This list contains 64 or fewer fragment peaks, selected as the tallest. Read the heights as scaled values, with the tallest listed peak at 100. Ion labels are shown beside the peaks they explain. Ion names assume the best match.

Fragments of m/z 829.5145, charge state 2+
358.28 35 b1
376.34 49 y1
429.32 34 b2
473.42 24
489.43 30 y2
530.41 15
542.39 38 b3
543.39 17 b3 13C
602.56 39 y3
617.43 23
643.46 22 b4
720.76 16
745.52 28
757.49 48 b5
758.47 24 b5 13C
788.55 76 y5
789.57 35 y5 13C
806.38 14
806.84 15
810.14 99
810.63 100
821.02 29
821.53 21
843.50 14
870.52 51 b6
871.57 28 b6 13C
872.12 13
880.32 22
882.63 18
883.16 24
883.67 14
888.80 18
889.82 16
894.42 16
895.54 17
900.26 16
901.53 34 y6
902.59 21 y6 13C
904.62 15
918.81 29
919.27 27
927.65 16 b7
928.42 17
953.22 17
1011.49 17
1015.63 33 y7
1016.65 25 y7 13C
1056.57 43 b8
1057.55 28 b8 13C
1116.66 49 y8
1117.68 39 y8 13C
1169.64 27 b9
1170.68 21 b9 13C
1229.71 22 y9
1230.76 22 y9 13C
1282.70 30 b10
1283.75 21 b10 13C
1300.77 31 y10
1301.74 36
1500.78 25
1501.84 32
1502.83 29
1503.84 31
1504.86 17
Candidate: [+229.1629]-QALTNIGEILK[+229.1629], confident
PTMs: a TMT 6/10/11-plex tag on the N-terminus and a TMT 6/10/11-plex tag on K11
Theoretical neutral mass: 1657.0180 Da
Mass error: -2.1 ppm
Intensity explained: 54%
Protein match: 2-iminobutanoate/2-iminopropanoate deaminase (RIDA, Q3T114)
Organism: Bos taurus

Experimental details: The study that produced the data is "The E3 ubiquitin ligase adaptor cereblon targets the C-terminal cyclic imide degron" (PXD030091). Organisms in this study: Homo sapiens and Bos taurus. Recorded for this sample: material: eye lens; extract: tryptic peptides, high-pH reversed-phase fraction; fraction: 4. Cleaved with trypsin. Instrument: Orbitrap Fusion Lumos, CID. Fragment m/z values are accurate only to about 0.5.